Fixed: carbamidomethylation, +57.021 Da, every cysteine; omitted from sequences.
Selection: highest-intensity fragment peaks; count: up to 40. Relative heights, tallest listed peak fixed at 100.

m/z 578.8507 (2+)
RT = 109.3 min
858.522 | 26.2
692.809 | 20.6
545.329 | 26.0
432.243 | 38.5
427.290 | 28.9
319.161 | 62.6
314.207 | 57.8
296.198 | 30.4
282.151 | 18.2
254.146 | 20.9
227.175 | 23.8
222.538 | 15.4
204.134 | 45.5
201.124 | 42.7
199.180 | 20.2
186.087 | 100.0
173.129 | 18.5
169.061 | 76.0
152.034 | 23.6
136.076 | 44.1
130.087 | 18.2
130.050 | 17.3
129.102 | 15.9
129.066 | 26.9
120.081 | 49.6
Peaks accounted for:
ion	m/z
y2	204.134
y3	319.161
y4	432.243
y5	545.329
y8	858.522
b2	186.087
y1-18	129.102
y1-17	130.087
b2-17	169.061
internal IS-28	173.129
internal LL-28	199.180
internal IS	201.124
internal LL	227.175
internal ISL-18	296.198
internal ISL	314.207
internal ISLL	427.290
Sequence: GQISLLIIN(+0.98)GK
Match confidence: almost certain
Modified residues: deamidation on N9; Molecular formula: C52H93N13O16; Monoisotopic mass: 1155.6863 Da; Precursor mass error: +0.5 ppm; Share of listed intensity explained: 73%; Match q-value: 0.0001; Source protein: Probable lipid kinase YegS-like (PMI1591, B4EYA5); Location: 2-12; Organism: Proteus mirabilis

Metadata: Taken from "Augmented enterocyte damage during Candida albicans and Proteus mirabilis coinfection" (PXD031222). Species listed for the study: Candida albicans and Proteus mirabilis HI4320. Sample details: strain: HI4320; medium: KBM cell culture medium; treatment: none (unconditioned medium); time: 5 h. Digestion was done with trypsin. Mass spectrometer: Q Exactive HF.